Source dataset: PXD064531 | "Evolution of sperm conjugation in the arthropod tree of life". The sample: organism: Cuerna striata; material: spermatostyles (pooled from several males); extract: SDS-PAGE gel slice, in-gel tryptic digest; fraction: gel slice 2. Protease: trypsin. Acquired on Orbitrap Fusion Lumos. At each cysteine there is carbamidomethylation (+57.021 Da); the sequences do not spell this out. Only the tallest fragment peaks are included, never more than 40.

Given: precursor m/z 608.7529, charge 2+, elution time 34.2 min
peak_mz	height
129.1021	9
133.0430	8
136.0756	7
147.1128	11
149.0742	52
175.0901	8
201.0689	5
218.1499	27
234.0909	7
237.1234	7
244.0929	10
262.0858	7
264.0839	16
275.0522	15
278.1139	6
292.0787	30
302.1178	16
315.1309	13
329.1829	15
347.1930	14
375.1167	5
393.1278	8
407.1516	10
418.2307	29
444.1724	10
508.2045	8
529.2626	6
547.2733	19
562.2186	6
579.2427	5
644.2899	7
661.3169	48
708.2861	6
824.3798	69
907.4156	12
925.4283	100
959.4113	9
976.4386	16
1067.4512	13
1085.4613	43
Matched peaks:
y1-H2O: 129.10
imm. C(cam): 133.04
imm. Y: 136.08
y1: 147.11
y2: 218.15
int(CT-CO): 234.09
int(NE): 244.09
int(CT): 262.09
a2: 264.08
int(YN): 278.11
b2: 292.08
int(NEA): 315.13
y3-H2O: 329.18
y3: 347.19
b3-H2O: 375.12
b3: 393.13
y4: 418.23
int(NEAE): 444.17
int(TYNE): 508.20
y5-H2O: 529.26
y5: 547.27
y6-NH3: 644.29
y6: 661.32
y7: 824.38
y8-H2O: 907.42
y8: 925.43
y9-H2O: 1067.45
y9: 1085.46
Sequence: MCTYNEAEAK (confidence 99%)
Modified residues: only the fixed ones | Mass error: +1.0 ppm | Share of listed intensity explained: 78% | Cleavages seen: 9 of 9 | Protein match: Glyceraldehyde 3-phosphate dehydrogenase NAD(P) binding domain-containing protein (g.25440, A0A1B6EKT3) | Residues: 191-200 | Precursor neutral mass: 1215.491 Da